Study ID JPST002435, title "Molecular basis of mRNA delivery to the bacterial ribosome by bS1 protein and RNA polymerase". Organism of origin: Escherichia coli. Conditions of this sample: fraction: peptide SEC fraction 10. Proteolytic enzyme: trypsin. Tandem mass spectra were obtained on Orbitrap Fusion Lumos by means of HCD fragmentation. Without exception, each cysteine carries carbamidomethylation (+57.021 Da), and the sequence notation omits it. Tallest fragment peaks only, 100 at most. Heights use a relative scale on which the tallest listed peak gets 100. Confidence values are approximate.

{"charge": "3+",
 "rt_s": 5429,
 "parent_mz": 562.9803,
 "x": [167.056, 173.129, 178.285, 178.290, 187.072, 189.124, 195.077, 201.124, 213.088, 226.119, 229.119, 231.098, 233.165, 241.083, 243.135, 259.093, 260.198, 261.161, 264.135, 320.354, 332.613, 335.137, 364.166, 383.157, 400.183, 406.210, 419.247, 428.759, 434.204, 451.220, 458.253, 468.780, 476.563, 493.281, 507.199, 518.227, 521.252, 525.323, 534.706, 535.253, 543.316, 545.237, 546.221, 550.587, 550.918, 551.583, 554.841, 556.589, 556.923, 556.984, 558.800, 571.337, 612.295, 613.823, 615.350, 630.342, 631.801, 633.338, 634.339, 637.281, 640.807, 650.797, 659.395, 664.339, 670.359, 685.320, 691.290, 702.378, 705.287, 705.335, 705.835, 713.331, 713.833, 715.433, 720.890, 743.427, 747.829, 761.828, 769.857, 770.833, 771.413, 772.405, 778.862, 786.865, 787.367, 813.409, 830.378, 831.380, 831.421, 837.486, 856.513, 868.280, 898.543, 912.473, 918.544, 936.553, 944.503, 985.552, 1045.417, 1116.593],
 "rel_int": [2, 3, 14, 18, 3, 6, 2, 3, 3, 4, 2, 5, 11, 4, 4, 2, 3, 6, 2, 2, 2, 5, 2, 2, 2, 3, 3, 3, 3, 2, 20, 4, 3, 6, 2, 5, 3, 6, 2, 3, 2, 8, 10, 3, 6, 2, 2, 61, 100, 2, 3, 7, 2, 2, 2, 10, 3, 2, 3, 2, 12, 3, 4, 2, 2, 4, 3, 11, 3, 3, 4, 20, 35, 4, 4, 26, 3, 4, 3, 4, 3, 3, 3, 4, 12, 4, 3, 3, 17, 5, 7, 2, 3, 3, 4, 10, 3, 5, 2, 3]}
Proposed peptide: RLATMGLIEMIPWR
How sure: 90%
Other candidates: nothing close
PTMs: none; Formula: C76H127N21O18S2; Precursor mass error: +4.8 ppm; Backbone bonds with an ion: 6 of 13; Protein's organism: Escherichia coli; Precursor neutral mass: 1685.919 Da; Residues whose order the peaks leave open: R1-G6, P12-R14
Annotation: {"b8²⁺": 428.759, "y3": 458.253, "b9²⁺": 493.281, "b10²⁺": 558.800, "y4": 571.337, "b11²⁺": 615.350, "b6": 630.342, "y5": 702.378, "a7": 715.433, "b7": 743.427, "y6-H2O": 813.409, "y6": 831.421, "b8": 856.513, "y7": 944.503, "b9": 985.552, "b10": 1116.593}